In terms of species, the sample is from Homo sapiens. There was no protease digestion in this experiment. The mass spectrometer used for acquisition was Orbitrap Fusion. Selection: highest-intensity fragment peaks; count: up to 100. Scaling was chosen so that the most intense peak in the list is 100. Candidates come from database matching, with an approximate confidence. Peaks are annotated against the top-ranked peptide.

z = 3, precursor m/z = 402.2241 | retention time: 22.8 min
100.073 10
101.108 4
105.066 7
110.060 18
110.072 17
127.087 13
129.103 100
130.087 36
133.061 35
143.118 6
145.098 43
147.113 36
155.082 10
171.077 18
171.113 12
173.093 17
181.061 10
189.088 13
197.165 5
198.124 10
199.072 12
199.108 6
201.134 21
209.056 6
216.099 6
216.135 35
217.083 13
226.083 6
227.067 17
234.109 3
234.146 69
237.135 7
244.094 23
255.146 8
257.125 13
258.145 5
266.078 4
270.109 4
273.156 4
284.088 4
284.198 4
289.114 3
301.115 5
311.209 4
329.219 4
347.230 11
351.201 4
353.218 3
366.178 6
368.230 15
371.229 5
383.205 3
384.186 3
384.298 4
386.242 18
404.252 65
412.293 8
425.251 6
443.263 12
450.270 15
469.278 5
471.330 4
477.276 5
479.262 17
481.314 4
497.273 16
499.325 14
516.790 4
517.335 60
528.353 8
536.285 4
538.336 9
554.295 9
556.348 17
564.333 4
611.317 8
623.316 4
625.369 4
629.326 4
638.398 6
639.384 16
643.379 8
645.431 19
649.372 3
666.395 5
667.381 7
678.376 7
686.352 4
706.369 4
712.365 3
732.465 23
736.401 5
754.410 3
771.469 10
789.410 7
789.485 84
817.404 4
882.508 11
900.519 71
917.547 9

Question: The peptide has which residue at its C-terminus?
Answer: Lysine (K)

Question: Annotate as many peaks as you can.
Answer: y1 147.113 | y2 234.146 | y3 347.230 | y4 404.252 | y5 517.335 | y6 645.431 | y7 732.465 | y8 789.485 | y9 917.547 | y10++ 516.790 | b2 173.093 | y1-H2O 129.103 | y1-NH3 130.087 | y2-H2O 216.135 | y3-H2O 329.219 | y4-H2O 386.242 | y5-H2O 499.325 | y8-H2O 771.469 | y9-NH3 900.519 | y9-H2O++ 450.270 | b2-H2O 155.082 | b3-H2O 270.109 | a2 145.098 | internal LG-CO 143.118 | internal LG 171.113 | internal TD-CO 189.088 | internal TD-H2O 199.072 | internal DQ-CO 216.099 | internal TD 217.083 | internal DQ 244.094 | internal GSK-H2O 255.146 | internal GLS 258.145 | internal GSK 273.156 | internal LGL 284.198 | internal DQG 301.115 | internal LGLS 371.229 | internal KLGL 412.293 | imm K 101.108

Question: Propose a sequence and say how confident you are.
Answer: {"ATDQGSKLGLSK": 0.99}

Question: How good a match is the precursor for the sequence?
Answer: The calculated value is m/z 402.2226, and the resulting error is +3.8 ppm.

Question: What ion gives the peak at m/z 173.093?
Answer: The signal at m/z 173.093 is annotated b2: the first 2 residues (AT), charge 1+.

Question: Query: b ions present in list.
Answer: b2.